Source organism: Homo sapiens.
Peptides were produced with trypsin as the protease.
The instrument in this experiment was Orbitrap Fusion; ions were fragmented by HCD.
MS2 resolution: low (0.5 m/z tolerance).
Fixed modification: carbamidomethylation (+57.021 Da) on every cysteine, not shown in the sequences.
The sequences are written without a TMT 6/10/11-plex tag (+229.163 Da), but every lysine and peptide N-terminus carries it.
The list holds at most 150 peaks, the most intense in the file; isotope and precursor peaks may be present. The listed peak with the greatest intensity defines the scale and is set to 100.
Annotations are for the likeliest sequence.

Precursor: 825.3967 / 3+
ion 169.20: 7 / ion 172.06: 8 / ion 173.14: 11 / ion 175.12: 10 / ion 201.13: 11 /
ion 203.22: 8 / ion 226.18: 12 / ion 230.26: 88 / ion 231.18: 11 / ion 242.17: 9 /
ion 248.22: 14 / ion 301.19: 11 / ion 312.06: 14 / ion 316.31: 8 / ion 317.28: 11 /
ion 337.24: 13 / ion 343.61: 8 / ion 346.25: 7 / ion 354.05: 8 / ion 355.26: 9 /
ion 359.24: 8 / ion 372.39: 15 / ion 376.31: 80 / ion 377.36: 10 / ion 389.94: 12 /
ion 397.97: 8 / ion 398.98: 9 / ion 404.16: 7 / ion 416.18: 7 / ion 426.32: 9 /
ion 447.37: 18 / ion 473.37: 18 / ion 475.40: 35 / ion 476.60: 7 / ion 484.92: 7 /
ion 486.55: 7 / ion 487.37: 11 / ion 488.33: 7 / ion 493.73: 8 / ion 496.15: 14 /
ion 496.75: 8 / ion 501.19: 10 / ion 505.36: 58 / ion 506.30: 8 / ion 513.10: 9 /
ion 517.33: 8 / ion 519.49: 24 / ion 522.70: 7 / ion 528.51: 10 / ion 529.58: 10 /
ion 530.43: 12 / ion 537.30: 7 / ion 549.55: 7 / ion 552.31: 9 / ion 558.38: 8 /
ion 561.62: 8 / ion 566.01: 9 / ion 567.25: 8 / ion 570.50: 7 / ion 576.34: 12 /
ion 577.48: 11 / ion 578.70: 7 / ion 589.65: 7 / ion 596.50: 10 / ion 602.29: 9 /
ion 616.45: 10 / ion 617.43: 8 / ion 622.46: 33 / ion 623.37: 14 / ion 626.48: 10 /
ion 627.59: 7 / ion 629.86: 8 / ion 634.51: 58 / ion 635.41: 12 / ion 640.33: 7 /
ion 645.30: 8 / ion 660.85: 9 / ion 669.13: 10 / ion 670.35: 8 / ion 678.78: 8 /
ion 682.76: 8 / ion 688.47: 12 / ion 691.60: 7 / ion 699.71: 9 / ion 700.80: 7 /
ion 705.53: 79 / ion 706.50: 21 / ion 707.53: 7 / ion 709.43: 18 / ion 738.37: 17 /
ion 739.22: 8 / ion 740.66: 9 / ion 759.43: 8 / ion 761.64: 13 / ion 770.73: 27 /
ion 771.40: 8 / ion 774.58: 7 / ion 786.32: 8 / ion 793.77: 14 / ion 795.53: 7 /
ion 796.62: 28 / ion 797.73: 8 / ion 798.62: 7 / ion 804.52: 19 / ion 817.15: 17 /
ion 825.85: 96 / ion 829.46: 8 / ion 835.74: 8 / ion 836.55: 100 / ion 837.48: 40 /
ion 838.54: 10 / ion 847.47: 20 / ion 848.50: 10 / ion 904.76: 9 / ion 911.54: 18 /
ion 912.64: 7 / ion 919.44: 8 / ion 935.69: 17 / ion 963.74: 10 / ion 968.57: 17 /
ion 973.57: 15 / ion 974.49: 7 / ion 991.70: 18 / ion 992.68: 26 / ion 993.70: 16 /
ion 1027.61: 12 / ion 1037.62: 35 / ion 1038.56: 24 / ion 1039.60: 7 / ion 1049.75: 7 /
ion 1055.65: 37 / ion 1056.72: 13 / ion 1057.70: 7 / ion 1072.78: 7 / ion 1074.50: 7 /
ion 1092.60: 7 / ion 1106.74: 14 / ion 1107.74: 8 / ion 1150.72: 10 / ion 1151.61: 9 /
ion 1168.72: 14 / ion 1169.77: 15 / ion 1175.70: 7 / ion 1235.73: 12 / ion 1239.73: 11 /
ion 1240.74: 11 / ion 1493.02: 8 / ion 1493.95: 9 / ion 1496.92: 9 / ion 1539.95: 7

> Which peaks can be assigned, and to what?
376.31 is y1, 505.36 is y2, 634.51 is y3, 705.53 is y4, 836.55 is y5, 935.69 is y6, 992.68 is y7, 1106.74 is y8, 1235.73 is y9, 317.28 is b1, 475.40 is b3, 622.46 is b4, 709.43 is b5, 911.54 is b7, 968.57 is b8, 1055.65 is b9, 1168.72 is b10, 1239.73 is b11, 1539.95 is b14, 770.73 is b14^2, 616.45 is y3-H2O, 688.47 is y4-NH3, 1037.62 is b9-H2O, 761.64 is b14-H2O^2, 447.37 is a3, 377.36 is y1 iso1, 476.60 is b3 iso1, 506.30 is y2 iso1, 623.37 is b4 iso1, 635.41 is y3 iso1, 706.50 is y4 iso1, 837.48 is y5 iso1, 912.64 is b7 iso1, 993.70 is y7 iso1, 1038.56 is b9-H2O iso1, 1056.72 is b9 iso1, 1107.74 is y8 iso1

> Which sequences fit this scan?
SSAM(+15.99)SSDGSLAENGVMAEEK (very strong, 99%)

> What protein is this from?
Constitutive coactivator of PPAR-gamma-like protein 1 (FAM120A, Q9NZB2), residues 1040 to 1059.

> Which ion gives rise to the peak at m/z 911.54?
m/z 911.54 represents b7, namely the first 7 residues (SSAMSSD), charge 1+.

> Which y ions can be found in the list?
y1, y2, y3, y4, y5, y6, y7, y8 and y9.